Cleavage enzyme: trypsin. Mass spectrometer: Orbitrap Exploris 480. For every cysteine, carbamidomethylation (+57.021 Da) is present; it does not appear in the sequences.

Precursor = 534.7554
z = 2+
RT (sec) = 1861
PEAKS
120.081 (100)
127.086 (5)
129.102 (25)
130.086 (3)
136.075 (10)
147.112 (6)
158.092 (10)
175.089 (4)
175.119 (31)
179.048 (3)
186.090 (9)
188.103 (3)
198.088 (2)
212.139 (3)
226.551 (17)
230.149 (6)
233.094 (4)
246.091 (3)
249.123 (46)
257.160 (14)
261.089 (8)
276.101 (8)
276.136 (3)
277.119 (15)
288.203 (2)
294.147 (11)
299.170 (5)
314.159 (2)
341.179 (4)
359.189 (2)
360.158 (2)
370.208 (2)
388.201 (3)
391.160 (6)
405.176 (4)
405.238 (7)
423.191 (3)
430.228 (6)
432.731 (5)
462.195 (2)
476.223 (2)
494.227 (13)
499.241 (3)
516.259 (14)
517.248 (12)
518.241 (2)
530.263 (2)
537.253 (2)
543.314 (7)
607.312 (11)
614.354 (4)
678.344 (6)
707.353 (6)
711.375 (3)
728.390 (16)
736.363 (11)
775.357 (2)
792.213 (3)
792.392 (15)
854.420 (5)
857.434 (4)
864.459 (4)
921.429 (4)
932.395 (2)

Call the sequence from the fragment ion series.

The precursor's neutral mass is 1067.496 Da, given m/z 534.7554 and charge 2+.

The y series is read from the C-terminus and starts from water plus a proton (19.018):
y1 147.112: +128.094 = K
y2 294.147: +147.035 = M(+15.99)
y3 423.191: +129.044 = E
y4 494.227: +71.036 = A
y5 607.312: +113.085 = L/I
y6 678.344: +71.032 = A
y7 792.392: +114.048 = N
y8 921.429: +129.037 = E
From the last y ion up to MH+: 147.07 = F

The b-ion series, read from the N-terminus, with a start of 1.007 (one proton):
b2 277.119: +276.112 = a gap (could be E + F, in either order)
b3 391.160: +114.041 = N
b4 462.195: +71.035 = A
b ion 775.357: +313.162 = a stretch of undetermined residues
End of the b ladder to MH+ - H2O: 275.14 = a gap (could be F + Q, or K + M(+15.99), in either order)

The matched sequence, FENALAEM[+15.9949]K, has a theoretical mass of 1067.496 Da. Caveat: nothing in these steps tells L from I.

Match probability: 0.99
Fragment matches: y1 +K 147.112; y2 +M[+15.9949] 294.147; y3 +E 423.191; y4 +A 494.227; y5 +L 607.312; y6 +A 678.344; y7 +N 792.392; y8 +E 921.429; b2 +FE 277.119; b3 +N 391.160; b4 +A 462.195; b7 +LAE 775.357; y1-H2O 129.102; y1-NH3 130.086; y2-CH4SO 230.149; y2-H2O 276.136; y3-CH4SO 359.189; y3-H2O 405.176; y4-CH4SO 430.228; y4-H2O 476.223; y5-CH4SO 543.314; y7-CH4SO 728.390; y8-CH4SO 857.434; a2 249.123; internal-NAL 299.170; internal-NALA 370.208; imm F 120.081